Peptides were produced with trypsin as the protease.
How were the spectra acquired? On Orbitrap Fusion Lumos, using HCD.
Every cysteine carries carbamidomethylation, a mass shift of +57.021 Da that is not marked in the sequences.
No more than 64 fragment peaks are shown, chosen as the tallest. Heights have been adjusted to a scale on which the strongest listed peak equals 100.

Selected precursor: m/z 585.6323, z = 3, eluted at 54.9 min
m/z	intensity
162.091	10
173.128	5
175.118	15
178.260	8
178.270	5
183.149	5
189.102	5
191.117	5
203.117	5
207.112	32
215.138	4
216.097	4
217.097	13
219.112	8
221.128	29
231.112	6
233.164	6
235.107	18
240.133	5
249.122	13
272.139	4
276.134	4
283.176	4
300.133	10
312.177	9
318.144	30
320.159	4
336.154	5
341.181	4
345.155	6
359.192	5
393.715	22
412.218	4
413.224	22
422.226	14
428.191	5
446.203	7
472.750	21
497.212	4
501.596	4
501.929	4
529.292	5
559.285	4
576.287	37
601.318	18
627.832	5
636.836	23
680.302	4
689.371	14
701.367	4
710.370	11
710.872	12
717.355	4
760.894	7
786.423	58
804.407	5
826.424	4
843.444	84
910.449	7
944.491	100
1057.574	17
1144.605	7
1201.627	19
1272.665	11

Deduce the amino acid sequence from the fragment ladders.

The precursor sits at m/z 585.6323 with charge 3+, so the neutral mass is 1753.875 Da.

y ions read from the C-terminal end; the starting point is water plus a proton (19.018):
y1 175.118: +156.100 = R
y2 312.177: +137.059 = H
y3 413.224: +101.047 = T
y4 576.287: +163.063 = Y
y5 689.371: +113.084 = L/I
y6 786.423: +97.052 = P
y7 843.444: +57.021 = G
y8 944.491: +101.047 = T
y9 1057.574: +113.083 = L/I
y10 1144.605: +87.031 = S
y11 1201.627: +57.022 = G
y12 1272.665: +71.038 = A
Interval from the last y ion to the full peptide (MH+): 482.22 = an open gap

With a proton (1.007) as the starting point, the b ladder from the N-terminus reads:
b2 235.107: +234.100 = a gap, perhaps A + Y, or F + S, or H + P
b3 336.154: +101.047 = T

Across the two ladders, b 336.154 to the complement of y 1272.665: 147.07 = F

Partial sequence: [gap 234.100]TFAGSLTGPLYTHR. Mass does not tell L from I, so L stands for either.

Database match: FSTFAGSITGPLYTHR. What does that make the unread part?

FS accounts for the 234.100 gap (calc. 234.100).
Peptide mass: 1753.879 Da (calculated).

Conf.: confident, 99%
Interpreted peaks: [(175.118, "y1"), (191.117, "internal-FA-CO"), (207.112, "a2"), (215.138, "internal-IT"), (216.097, "internal-AGS"), (217.097, "b2-H2O"), (219.112, "internal-FA"), (221.128, "internal-TF-CO"), (231.112, "internal-TF-H2O"), (235.107, "b2"), (249.122, "internal-TF"), (276.134, "internal-FAG"), (312.177, "y2"), (318.144, "b3-H2O"), (320.159, "internal-TFA"), (336.154, "b3"), (359.192, "internal-GSIT"), (393.715, "y6 2+"), (413.224, "y3"), (422.226, "y7 2+"), (472.750, "y8 2+"), (529.292, "y9 2+"), (576.287, "y4"), (601.318, "y11 2+"), (627.832, "y12-H2O 2+"), (636.836, "y12 2+"), (680.302, "b7-H2O"), (689.371, "y5"), (701.367, "y13-H2O 2+"), (710.370, "y13 2+"), (710.872, "y13 2+ iso1"), (760.894, "y14 2+"), (786.423, "y6"), (804.407, "y15 2+"), (826.424, "y7-NH3"), (843.444, "y7"), (944.491, "y8"), (1057.574, "y9"), (1144.605, "y10"), (1201.627, "y11"), (1272.665, "y12")]